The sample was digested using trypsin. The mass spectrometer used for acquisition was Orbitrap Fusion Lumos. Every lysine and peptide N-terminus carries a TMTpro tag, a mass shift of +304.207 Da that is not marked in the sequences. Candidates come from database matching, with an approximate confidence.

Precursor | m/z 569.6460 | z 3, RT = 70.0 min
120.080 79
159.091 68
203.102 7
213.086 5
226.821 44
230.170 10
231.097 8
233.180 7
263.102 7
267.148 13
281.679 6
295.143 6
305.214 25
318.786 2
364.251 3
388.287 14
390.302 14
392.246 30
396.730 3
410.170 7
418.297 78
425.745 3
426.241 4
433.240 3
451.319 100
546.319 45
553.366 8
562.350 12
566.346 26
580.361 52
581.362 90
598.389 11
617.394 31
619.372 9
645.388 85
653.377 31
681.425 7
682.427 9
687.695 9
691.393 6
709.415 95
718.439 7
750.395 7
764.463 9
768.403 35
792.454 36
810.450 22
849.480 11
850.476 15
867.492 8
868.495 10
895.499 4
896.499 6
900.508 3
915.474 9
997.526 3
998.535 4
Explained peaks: y1 at 451.319, y2 at 566.346, y3 at 653.377, y4 at 768.403, y5 at 915.474, b1 at 392.246, b3 at 546.319, b4 at 645.388, b5 at 792.454, y4-H2O at 750.395, a1 at 364.251, a4 at 617.394, a5 at 764.463, internal FFD at 410.170, imm(F) at 120.080, cleaved tag at 305.214
Peptide: SPGVFFDSDK (99%)
Modified residues: only the fixed ones | Formula: C66[13C]14H121N13[15N]4O23 | Precursor mass error: -0.6 ppm | Intensity explained: 44% | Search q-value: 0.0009 | Residues the ladder does not order: P2-G3